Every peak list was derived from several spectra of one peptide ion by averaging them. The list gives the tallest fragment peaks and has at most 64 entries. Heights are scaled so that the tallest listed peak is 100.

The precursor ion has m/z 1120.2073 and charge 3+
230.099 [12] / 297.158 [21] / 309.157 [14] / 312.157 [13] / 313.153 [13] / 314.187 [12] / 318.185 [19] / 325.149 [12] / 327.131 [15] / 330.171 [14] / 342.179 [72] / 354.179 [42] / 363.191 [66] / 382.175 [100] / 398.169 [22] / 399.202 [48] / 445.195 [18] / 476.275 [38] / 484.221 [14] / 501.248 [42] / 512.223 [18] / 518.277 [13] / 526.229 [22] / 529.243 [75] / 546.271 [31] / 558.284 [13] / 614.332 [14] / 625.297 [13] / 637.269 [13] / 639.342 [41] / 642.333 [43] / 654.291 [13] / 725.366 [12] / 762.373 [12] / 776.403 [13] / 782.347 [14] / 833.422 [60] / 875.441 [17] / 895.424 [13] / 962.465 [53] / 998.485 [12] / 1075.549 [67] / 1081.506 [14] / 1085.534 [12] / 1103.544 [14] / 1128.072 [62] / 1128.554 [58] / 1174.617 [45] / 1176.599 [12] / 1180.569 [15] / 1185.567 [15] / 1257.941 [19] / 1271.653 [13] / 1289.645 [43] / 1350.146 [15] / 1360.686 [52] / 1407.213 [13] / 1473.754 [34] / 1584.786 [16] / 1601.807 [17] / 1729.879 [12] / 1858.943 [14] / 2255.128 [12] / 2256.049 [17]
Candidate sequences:
1) (cm)-GNLGFLTDLDPDNAQQQLADVLEGHYISEK | confident, 99%
Modifications: carboxymethylation on the N-terminus
Elemental formula: C146H224N38O53
Theoretical neutral mass: 3357.6001 Da
Species: Escherichia coli
Peak identities: 312.16 internal-LTD-H2O, 318.19 internal-LGF, 325.15 b3-H2O, 327.13 internal-PDN, 330.17 internal-LTD, 363.19 y3, 382.18 b4-H2O, 398.17 internal-PDNA, 445.20 internal-TDLD, 476.28 y4, 501.25 internal-HYIS, 526.23 internal-PDNAQ, 529.24 b5-H2O, 639.34 y5, 642.33 b6-H2O, 654.29 internal-PDNAQQ, 776.40 y6, 833.42 y7, 962.47 y8, 1075.55 y9, 1128.07 y20++, 1174.62 y10, 1176.60 y21-H2O++, 1185.57 y21++, 1271.65 y11-H2O, 1289.65 y11, 1350.15 y24++, 1360.69 y12, 1473.75 y13, 1584.79 y14-NH3, 1601.81 y14, 1729.88 y15, 2255.13 y20

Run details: The sample comes from Escherichia coli. Dissociation method: HCD.